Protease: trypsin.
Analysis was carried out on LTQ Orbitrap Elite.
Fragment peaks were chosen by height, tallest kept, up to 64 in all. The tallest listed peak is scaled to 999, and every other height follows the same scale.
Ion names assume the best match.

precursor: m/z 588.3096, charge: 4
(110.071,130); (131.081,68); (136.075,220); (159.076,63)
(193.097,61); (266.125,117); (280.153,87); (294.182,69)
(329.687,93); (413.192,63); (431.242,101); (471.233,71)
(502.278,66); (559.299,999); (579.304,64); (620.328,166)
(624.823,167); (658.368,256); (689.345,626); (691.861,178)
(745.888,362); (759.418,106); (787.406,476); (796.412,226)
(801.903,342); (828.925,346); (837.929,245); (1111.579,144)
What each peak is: 110.071 = imm. H, 136.075 = imm. Y, 193.097 = a2, 266.125 = internal GAH, 280.153 = y5^2, 294.182 = y2, 329.687 = y6^2, 413.192 = internal GAHF, 431.242 = y3, 471.233 = b4, 502.278 = y4, 559.299 = y5, 620.328 = y11^2, 624.823 = b11^2, 658.368 = y6, 689.345 = b12^2, 745.888 = b13^2, 759.418 = y7, 787.406 = b14-H2O^2, 796.412 = b14^2, 837.929 = b15-H2O^2, 1111.579 = b10
Rank 1: YGIHGIEDLIHEITTVGAHFK, probability 0.99
Monoisotopic mass: 2349.2117 Da | Error: -1.0 ppm | Explained intensity: 82% | Bonds covered: 11 of 20 | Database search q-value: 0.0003 | Measured neutral mass: 2349.209 Da | Stretches of unproven order: Y1-H4, G5-I10, F20-K21